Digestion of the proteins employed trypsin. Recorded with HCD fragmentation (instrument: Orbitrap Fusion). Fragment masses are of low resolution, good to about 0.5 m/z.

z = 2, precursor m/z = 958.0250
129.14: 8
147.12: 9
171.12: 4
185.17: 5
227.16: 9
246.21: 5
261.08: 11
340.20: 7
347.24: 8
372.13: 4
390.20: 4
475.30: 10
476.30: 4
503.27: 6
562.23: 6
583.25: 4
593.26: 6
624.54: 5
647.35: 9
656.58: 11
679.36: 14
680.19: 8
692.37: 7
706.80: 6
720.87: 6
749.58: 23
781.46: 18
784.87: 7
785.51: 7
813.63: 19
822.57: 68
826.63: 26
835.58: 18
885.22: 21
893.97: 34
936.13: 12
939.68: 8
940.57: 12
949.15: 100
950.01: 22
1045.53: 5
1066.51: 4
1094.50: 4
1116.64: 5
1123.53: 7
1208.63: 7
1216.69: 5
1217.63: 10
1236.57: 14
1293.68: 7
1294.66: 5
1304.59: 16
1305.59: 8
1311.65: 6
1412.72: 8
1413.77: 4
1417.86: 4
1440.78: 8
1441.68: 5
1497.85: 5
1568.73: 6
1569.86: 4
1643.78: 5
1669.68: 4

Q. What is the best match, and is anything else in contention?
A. VISHRVETGSGIGFGATVK (99%)

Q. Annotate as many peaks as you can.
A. y1-H2O at 129.14, y1 at 147.12, a2 at 185.17, y2 at 246.21, y3 at 347.24, y5 at 475.30, y5 iso1 at 476.30, b5 at 593.26, b13++ at 647.35, y7 at 679.36, y7 iso1 at 680.19, b6 at 692.37, b14++ at 720.87, b15++ at 749.58, b16++ at 784.87, b17-H2O++ at 826.63, b17++ at 835.58, b18++ at 885.22, parent-H2O++ at 949.15, b10 at 1066.51, y12 at 1094.50, b11 at 1123.53, a12 at 1208.63, b12 at 1236.57, b13 at 1293.68, b13 iso1 at 1294.66, y14-H2O at 1304.59, a14 at 1412.72, b14 at 1440.78, b14 iso1 at 1441.68, b15 at 1497.85, b16 at 1568.73, b16 iso1 at 1569.86